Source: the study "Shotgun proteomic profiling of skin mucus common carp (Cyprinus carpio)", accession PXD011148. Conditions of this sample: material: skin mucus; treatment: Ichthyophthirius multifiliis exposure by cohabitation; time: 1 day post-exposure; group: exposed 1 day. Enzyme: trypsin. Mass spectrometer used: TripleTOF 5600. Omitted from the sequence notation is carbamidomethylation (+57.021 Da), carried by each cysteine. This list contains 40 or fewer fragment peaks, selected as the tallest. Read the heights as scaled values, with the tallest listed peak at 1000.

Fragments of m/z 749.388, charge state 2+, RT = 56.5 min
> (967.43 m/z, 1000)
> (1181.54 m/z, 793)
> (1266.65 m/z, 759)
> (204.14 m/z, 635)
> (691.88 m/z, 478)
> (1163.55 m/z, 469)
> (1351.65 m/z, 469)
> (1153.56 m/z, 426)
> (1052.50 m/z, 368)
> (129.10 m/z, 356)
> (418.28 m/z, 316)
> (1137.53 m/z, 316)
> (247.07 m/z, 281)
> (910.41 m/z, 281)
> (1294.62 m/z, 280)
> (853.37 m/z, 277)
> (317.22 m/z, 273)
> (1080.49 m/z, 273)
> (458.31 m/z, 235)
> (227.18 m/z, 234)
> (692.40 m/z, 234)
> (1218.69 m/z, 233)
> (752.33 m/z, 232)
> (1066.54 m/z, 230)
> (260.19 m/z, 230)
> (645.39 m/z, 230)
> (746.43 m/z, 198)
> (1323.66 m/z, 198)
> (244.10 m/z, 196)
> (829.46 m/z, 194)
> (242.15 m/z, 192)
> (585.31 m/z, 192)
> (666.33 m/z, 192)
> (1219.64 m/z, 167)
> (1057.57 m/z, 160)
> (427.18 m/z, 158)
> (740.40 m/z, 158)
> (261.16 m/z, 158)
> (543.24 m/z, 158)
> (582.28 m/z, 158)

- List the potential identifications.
  DREGFFTGGLTLGK
Confidence: confident

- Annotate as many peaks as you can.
  - 129.10: y(1)-H2O
- 204.14: y(2)
- 317.22: y(3)
- 582.28: b(11)-H2O^2
- 645.39: y(7)
- 691.88: y(13)^2
- 740.40: precursor-H2O^2
- 746.43: y(8)
- 752.33: b(6)
- 853.37: b(7)
- 910.41: b(8)
- 967.43: b(9)
- 1080.49: b(10)
- 1153.56: a(11)
- 1163.55: b(11)-H2O
- 1181.54: b(11)
- 1294.62: b(12)
- 1323.66: a(13)
- 1351.65: b(13)